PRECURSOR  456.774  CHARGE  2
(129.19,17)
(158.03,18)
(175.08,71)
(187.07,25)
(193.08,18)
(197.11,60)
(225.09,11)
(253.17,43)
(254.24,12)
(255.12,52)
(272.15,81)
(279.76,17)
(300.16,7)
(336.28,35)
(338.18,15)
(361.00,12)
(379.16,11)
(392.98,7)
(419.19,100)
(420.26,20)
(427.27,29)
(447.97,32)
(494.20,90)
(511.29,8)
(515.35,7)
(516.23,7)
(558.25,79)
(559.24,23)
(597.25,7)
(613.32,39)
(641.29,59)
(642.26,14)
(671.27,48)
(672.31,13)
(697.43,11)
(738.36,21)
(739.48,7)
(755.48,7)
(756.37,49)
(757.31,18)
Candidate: (pyro)-QLLRFPR 99%
PTMs: cyclisation to pyroglutamate on the N-terminus
Matched intensity: 54%
Bonds covered: 5 of 6
Protein match: Disintegrin and metalloproteinase domain-containing protein 22 (Adam22, Q9R1V6)
Precursor neutral mass: 911.533 Da
Peaks accounted for:
175.08 y1
272.15 y2
419.19 y3
225.09 b2
338.18 b3
494.20 b4
641.29 b5
738.36 b6
158.03 y1-NH3
255.12 y2-NH3
197.11 a2
447.97 parent-H2O^2+
420.26 y3 M+1
642.26 b5 M+1
739.48 b6 M+1

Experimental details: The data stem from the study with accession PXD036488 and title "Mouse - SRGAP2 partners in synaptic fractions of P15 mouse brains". The sample is from Mus musculus. Sample conditions: strain: Swiss; material: brain synaptic membrane fraction; time: postnatal day 15; extract: co-immunoprecipitation, on-bead tryptic digest. enzyme=trypsin. Mass spectrometer Orbitrap Fusion, fragmentation HCD. MS2 resolution: low (0.5 m/z tolerance).